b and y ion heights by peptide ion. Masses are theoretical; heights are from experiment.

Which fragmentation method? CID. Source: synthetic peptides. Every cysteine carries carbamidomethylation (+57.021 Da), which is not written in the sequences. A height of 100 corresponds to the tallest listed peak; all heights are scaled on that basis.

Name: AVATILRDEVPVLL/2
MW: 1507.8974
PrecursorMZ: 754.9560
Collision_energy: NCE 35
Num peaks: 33
242.150 1 b3
245.186 4 y2
343.198 1 b4
344.254 1 y3
363.237 1 b7²⁺
420.751 1 b8²⁺
441.307 50 y4
456.282 1 b5
485.272 1 b9²⁺
527.319 1 y9²⁺
534.806 2 b10²⁺
540.376 5 y5
569.366 1 b6
583.332 7 b11²⁺
583.861 7 y10²⁺
632.867 19 b12²⁺
634.385 1 y11²⁺
669.418 1 y6
689.409 42 b13²⁺
719.437 2 y13²⁺
725.467 2 b7
784.445 1 y7
840.494 2 b8
940.546 2 y8
969.536 7 b9
1053.630 3 y9
1068.605 100 b10
1165.658 1 b11
1166.714 1 y10
1264.726 8 b12
1267.762 1 y11
1338.799 1 y12
1377.810 1 b13

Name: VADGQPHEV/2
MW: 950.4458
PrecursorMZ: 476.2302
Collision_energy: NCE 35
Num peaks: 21
171.113 27 b2
241.124 1 y4²⁺
247.129 1 y2
286.140 15 b3
305.153 1 y5²⁺
333.664 1 y6²⁺
343.161 6 b4
353.169 1 b7²⁺
384.188 7 y3
391.177 7 y7²⁺
417.691 18 b8²⁺
426.696 13 y8²⁺
471.220 3 b5
481.241 14 y4
568.273 1 b6
609.299 6 y5
666.321 21 y6
705.331 3 b7
781.348 100 y7
834.374 2 b8
852.385 15 y8

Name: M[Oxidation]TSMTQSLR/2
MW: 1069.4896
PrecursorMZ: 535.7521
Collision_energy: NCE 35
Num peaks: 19
175.119 9 y1
249.090 44 b2
252.150 2 y4²⁺
288.203 8 y2
336.122 8 b3
368.195 3 y6²⁺
375.235 36 y3
411.711 11 y7²⁺
462.234 6 y8²⁺
467.163 11 b4
503.294 90 y4
568.211 7 b5
604.341 69 y5
696.269 36 b6
735.382 51 y6
783.301 11 b7
822.414 100 y7
896.385 8 b8
923.461 15 y8